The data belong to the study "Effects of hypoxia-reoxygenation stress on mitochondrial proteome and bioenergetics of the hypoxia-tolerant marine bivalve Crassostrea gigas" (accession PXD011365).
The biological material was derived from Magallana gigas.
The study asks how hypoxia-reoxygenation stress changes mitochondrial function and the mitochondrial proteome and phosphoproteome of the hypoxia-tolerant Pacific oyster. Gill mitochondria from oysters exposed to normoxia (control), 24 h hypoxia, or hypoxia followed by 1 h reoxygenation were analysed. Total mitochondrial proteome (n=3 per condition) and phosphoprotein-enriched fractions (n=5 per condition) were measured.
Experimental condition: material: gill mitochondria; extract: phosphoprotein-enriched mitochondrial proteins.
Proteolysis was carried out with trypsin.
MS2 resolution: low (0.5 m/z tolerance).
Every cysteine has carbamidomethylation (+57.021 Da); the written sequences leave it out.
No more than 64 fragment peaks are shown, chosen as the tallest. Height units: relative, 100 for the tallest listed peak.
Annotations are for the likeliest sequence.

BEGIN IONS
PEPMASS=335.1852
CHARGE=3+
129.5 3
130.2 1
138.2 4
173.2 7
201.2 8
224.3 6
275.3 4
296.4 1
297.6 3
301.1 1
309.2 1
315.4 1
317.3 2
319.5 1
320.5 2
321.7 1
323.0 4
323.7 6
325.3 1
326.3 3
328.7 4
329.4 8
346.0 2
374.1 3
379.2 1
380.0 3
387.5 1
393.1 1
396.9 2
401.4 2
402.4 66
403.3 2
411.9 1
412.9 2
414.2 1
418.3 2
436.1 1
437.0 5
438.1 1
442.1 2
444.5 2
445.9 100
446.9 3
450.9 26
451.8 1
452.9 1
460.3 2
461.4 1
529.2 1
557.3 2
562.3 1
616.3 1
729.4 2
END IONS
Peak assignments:
138.2 y2^2
173.2 a2
201.2 b2
224.3 y4^2
275.3 y2
329.4 precursor-H2O^3
346.0 y6^2
402.4 y7^2
445.9 y8^2
729.4 b7
Peptide candidates: {"LSLQDGDKK": 0.99}
Mods: none; Chemical formula: C42H74N12O16; Theoretical neutral mass: 1002.5346 Da; Precursor mass error: -0.8 ppm; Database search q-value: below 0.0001